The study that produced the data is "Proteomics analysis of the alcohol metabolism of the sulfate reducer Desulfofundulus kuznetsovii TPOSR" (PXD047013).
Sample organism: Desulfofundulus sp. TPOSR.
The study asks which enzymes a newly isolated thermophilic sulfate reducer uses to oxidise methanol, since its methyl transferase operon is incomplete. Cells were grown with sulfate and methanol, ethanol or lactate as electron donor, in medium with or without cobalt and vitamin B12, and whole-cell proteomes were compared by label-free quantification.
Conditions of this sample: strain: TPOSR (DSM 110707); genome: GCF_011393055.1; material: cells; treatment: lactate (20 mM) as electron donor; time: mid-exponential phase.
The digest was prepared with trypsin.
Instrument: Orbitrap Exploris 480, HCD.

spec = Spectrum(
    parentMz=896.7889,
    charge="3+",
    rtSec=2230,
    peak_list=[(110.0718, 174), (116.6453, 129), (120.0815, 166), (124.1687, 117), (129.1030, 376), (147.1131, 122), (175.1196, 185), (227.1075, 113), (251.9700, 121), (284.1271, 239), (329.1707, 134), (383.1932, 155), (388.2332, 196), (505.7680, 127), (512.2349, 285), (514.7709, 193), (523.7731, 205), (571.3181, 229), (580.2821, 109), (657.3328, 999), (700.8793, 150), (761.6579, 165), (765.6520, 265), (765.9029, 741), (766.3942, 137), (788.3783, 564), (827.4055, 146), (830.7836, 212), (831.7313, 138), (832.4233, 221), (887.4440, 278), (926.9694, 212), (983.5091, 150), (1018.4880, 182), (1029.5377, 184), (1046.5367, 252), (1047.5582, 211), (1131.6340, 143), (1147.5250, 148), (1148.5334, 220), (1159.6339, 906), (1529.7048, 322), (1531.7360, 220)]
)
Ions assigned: y1 +R (175.1196) | y3 +NV (388.2332) | y6 +PGD (657.3328) | y6(2+) (329.1707) | y7 +M (788.3783) | y8 +V (887.4440) | y9 +M (1018.4880) | y10 +E (1147.5250) | y14 (1529.7048) | b8 (832.4233) | b10 +IT (1046.5367) | b10(2+) (523.7731) | b11 +L (1159.6339) | b10-17 (1029.5377) | b10-18(2+) (514.7709) | b11-18(2+) (571.3181) | a11 (1131.6340) | int PEG (284.1271) | int PEGV (383.1932) | int PEGVE (512.2349)
Proposed peptide: RTTDVTGTITLPEGVEMVMPGDNVR, 90%
Monoisotopic mass: 2687.3259 Da
Error: +7.1 ppm
Observed mass: 2687.345 Da
Order not fixed by the main ion series: R1-T8, I9-T10, P12-V15, P20-D22, N23-V24